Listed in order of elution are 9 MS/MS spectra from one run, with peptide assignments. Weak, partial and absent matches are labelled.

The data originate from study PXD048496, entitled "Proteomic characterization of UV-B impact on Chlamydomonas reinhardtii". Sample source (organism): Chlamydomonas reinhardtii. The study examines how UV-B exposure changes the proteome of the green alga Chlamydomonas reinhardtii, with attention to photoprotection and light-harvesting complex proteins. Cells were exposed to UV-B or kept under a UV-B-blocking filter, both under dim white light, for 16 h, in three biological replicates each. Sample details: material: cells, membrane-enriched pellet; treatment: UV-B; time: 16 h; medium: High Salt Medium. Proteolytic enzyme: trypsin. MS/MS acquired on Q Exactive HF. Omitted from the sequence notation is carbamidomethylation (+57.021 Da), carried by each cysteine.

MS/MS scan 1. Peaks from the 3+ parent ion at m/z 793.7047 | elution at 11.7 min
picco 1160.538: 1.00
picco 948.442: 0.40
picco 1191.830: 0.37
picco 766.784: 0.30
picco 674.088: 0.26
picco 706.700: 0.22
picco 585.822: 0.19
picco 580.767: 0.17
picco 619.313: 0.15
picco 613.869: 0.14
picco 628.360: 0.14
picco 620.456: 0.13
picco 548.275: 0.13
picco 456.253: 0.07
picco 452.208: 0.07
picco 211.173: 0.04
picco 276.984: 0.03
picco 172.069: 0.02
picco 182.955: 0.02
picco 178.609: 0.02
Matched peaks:
| m/z | ion |
|---|---|
| 1160.538 | y(13) |
| 948.442 | b(10) |
| 580.767 | y(13)²⁺ |
| 619.313 | y(7) |
| 548.275 | y(6) |
Top hit: KTADGETSGTLASPDGNSAAGSGTAR, probability 60%; alternatively anything else, probability 40%

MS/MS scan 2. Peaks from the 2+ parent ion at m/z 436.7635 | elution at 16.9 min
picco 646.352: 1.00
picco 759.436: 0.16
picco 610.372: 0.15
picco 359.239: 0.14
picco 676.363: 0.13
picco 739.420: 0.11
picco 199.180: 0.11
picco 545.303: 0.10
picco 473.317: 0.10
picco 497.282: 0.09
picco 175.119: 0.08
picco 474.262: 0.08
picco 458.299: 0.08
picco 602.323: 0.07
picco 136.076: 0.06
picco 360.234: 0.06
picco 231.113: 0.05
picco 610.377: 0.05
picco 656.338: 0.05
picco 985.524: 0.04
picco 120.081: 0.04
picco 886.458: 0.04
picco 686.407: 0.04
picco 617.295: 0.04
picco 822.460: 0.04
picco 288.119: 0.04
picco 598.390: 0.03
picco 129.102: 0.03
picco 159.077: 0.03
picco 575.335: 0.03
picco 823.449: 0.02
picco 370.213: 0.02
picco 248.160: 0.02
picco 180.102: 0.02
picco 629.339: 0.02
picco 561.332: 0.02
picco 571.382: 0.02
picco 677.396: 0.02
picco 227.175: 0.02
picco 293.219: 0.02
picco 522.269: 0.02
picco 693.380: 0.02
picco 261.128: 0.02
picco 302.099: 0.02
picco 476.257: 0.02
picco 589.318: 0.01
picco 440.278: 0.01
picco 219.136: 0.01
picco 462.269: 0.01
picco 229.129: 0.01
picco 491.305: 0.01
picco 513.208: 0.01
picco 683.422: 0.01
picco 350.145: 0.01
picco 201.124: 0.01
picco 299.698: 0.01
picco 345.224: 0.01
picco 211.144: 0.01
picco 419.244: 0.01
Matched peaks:
| m/z | ion |
|---|---|
| 646.352 | y(6) |
| 759.436 | y(7) |
| 359.239 | y(3) |
| 199.180 | a(2) |
| 545.303 | y(5) |
| 175.119 | y(1) |
| 474.262 | y(4) |
| 288.119 | int. TAD |
| 227.175 | b(2) |
| 229.129 | y(2)-NH3 |
Top hit: IITADIAR, probability 99%
Elemental formula: C38H69N11O12
Calculated monoisotopic mass: 871.5127 Da
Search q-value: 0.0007
Protein match: S1 motif domain-containing protein (CHLRE_03g148950v5, A8J2S3)

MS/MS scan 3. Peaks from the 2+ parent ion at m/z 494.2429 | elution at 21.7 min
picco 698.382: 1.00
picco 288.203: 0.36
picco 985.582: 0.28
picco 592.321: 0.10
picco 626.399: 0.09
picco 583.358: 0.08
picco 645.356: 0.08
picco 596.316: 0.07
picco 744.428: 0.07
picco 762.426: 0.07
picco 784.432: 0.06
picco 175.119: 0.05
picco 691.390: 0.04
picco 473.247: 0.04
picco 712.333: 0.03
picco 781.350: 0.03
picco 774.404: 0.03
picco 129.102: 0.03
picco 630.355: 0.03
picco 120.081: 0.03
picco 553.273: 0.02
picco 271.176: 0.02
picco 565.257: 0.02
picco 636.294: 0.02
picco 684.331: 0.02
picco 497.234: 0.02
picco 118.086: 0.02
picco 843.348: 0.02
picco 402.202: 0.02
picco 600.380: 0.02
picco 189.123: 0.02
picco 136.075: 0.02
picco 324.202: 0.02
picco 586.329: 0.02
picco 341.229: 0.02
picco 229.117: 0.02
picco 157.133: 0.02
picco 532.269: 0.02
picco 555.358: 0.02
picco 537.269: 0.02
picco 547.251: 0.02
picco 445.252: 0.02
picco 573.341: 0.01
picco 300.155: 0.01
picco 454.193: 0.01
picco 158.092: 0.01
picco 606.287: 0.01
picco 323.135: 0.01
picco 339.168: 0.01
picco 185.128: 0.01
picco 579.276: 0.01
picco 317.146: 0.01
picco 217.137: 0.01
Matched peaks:
| m/z | ion |
|---|---|
| 712.333 | b(6) |
| 781.350 | b(7)-H2O |
| 120.081 | Imm-F |
| 565.257 | b(5) |
| 684.331 | a(6) |
| 118.086 | y(1) |
| 402.202 | b(4) |
| 189.123 | y(2) |
| 136.075 | Imm-Y |
| 537.269 | a(5) |
| 547.251 | b(5)-H2O |
Top hit: GSKEYFSAV, probability 90%
Elemental formula: C45H66N10O15
Calculated monoisotopic mass: 986.4709 Da
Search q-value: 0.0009
Protein match: Peroxiredoxin (thioredoxin peroxidase, Q9FE86)
Probably co-isolated: ALRLEDLR (2+), giving y(1) 175.119, b(2) 185.128, y(2) 288.203, b(3) 341.229, y(4) 532.269, b(5) 583.358, y(5) 645.356, b(6) 698.382

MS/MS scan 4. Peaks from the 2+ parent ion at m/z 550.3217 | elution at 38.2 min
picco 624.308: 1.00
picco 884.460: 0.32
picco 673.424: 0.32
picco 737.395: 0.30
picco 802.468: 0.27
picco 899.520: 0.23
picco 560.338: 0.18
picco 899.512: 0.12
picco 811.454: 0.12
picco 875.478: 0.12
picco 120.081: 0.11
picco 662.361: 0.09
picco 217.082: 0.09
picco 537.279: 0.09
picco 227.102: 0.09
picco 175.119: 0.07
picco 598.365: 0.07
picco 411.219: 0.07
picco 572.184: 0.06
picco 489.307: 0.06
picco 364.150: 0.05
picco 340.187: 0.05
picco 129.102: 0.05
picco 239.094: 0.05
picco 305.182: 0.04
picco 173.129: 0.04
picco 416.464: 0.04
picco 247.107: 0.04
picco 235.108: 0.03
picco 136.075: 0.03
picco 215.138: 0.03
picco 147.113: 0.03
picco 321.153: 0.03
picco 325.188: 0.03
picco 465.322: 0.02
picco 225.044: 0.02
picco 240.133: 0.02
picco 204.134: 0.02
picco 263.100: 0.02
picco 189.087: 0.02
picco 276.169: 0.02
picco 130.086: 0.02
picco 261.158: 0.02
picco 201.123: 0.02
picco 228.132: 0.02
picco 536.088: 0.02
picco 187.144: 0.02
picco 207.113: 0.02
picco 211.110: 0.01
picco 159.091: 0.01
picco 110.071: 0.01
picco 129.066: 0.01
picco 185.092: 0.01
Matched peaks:
| m/z | ion |
|---|---|
| 673.424 | y(7) |
| 802.468 | y(8) |
| 899.520 | y(9) |
| 560.338 | y(6) |
| 489.307 | y(5) |
| 340.187 | int. PEL |
| 129.102 | y(1)-H2O |
| 305.182 | y(3) |
| 173.129 | a(2) |
| 147.113 | y(1) |
| 204.134 | y(2) |
| 130.086 | y(1)-NH3 |
| 201.123 | b(2) |
Top hit: LSPELAALTGK, probability 99%
Elemental formula: C49H86N12O16
Calculated monoisotopic mass: 1098.6285 Da
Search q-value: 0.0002
Probably co-isolated: TDFISFNTR (2+), giving y(1) 175.119, b(2) 217.082, b(3) 364.150, y(4) 537.279, y(5) 624.308, y(6) 737.395, y(7) 884.460

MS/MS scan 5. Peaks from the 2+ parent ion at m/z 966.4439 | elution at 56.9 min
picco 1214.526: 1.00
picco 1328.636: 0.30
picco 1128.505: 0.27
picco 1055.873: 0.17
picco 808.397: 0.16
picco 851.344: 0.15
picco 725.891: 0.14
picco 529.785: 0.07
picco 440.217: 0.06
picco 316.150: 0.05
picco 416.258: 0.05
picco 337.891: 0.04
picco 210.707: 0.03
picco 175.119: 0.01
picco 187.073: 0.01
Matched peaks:
| m/z | ion |
|---|---|
| 1214.526 | y(10) |
| 808.397 | y(6) |
| 440.217 | b(5)-H2O |
| 316.150 | b(3) |
| 416.258 | y(3) |
| 175.119 | y(1) |
| 187.073 | int. DA |
Top hit: SLDAAM(ox)LSGFDNYDQIR, probability 90%
Elemental formula: C82H126N22O30S
Calculated monoisotopic mass: 1930.8731 Da
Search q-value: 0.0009
Protein match: PDZ domain-containing protein (CHLRE_01g031100v5, A0A2K3E6S5)

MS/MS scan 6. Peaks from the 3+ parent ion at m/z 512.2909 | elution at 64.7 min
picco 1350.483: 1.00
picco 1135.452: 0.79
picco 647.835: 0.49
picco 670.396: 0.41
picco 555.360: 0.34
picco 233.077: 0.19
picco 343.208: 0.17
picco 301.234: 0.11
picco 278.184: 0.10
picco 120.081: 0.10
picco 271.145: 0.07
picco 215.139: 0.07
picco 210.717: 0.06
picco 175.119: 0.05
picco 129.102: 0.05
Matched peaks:
| m/z | ion |
|---|---|
| 670.396 | y(6) |
| 555.360 | y(5) |
| 343.208 | y(3) |
| 278.184 | y(5)²⁺ |
| 175.119 | y(1) |
Top hit: (pyro)-QAAAALDKLDLVPAR, probability 90%
Elemental formula: C68H115N19O21
Calculated monoisotopic mass: 1533.8515 Da
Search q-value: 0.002
Protein match: Flavodoxin-like domain-containing protein (CHLRE_12g531900v5, A0A2K3D4W9)

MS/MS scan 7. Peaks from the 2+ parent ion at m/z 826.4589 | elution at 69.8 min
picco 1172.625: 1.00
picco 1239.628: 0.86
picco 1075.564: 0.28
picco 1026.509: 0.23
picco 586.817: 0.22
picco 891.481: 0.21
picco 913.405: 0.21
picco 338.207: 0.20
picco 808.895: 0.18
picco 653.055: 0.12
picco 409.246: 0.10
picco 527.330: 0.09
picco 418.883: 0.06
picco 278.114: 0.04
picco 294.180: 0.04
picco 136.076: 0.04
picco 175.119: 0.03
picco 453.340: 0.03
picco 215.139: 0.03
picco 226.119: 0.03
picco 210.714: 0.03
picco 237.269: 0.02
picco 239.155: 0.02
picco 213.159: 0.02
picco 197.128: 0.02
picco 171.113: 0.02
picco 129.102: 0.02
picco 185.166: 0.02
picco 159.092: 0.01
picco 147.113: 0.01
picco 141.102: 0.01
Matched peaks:
| m/z | ion |
|---|---|
| 1172.625 | b(12) |
| 1075.564 | y(10) |
| 586.817 | y(11)²⁺ |
| 891.481 | y(8) |
| 338.207 | b(3) |
| 409.246 | b(4) |
| 136.076 | Imm-Y |
| 226.119 | int. PQ |
| 197.128 | a(2) |
| 129.102 | y(1)-H2O |
| 147.113 | y(1) |
Top hit: (pyro)-QLLAAPPSPQVSGYIK, probability 90%
Elemental formula: C77H122N18O22
Calculated monoisotopic mass: 1650.8981 Da
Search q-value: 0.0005
Protein match: Importin N-terminal domain-containing protein (CHLRE_13g562450v5, A0A2K3CZ13)

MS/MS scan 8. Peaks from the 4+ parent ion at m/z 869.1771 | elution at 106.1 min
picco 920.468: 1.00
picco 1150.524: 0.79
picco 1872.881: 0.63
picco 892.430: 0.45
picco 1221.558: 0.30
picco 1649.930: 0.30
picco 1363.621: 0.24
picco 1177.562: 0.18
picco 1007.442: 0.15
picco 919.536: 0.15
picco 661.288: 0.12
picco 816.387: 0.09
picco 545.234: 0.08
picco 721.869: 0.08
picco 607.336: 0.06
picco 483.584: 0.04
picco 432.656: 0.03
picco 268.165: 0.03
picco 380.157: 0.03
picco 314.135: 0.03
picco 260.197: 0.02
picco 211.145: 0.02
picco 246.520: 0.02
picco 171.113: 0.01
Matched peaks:
| m/z | ion |
|---|---|
| 920.468 | y(8) |
| 1150.524 | y(10) |
| 1872.881 | b(20) |
| 1221.558 | y(11) |
| 545.234 | int. PGGAFD |
| 268.165 | int. GPL |
| 380.157 | b(5)-NH3 |
| 314.135 | int. PDT |
| 260.197 | y(2) |
| 211.145 | int. PL |
| 171.113 | int. LG |
Top hit: ANGGPLGEGLDPLHPGGAFDPLGLADDPDTFAELK, probability 60%; alternatively anything else, probability 40%

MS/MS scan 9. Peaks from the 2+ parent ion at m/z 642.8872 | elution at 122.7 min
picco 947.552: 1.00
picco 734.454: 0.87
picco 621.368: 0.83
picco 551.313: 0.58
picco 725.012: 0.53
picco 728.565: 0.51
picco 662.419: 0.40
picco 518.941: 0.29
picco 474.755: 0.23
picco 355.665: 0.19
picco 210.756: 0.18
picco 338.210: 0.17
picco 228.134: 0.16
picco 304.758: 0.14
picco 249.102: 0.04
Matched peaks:
| m/z | ion |
|---|---|
| 947.552 | y(8) |
| 734.454 | y(6) |
| 621.368 | y(5) |
| 551.313 | b(5) |
| 338.210 | b(3) |
| 228.134 | int. LN |
Top hit: (pyro)-QLLNVLGIIYR, probability 90%
Elemental formula: C61H101N15O15
Calculated monoisotopic mass: 1283.7602 Da
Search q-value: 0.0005